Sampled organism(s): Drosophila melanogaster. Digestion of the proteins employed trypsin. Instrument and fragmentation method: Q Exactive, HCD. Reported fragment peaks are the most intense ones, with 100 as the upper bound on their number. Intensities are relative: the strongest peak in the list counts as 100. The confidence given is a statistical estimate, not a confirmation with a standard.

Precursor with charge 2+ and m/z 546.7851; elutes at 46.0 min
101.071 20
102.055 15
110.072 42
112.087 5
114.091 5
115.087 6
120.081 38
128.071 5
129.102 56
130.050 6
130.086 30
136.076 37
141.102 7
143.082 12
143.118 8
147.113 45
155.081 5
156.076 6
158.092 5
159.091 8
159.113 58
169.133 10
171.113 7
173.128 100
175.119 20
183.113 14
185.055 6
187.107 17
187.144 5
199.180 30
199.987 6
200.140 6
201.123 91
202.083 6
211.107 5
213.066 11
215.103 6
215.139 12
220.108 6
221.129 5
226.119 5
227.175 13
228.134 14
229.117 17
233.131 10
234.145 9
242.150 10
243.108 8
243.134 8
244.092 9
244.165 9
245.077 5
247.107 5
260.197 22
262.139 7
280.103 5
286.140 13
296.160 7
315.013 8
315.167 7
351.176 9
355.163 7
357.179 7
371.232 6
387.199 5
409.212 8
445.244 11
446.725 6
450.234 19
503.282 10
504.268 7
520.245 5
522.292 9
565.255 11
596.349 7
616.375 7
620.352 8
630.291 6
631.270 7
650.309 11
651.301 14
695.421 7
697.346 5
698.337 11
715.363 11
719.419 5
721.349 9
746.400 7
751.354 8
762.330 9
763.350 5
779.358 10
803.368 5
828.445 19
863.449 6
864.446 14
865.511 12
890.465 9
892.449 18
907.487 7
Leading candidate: SLLQM(ox)DELK [near certain]
Modified residues: oxidation on M5 | Calculated monoisotopic mass: 1091.5533 Da | Taxon: Drosophila melanogaster | Precursor neutral mass: 1091.556 Da
Fragment assignments: 147.113 y1 +K | 260.197 y2 +L | 504.268 y4 +DE | 651.301 y5 +M(ox) | 779.358 y6 +Q | 892.449 y7 +L | 446.725 y7^2 | 201.123 b2 +SL | 129.102 y1-H2O | 130.086 y1-NH3 | 371.232 y3-H2O | 715.363 y6-CH4SO | 762.330 y6-NH3 | 828.445 y7-CH4SO | 183.113 b2-H2O | 173.128 a2 | 101.071 imm Q | 102.055 imm E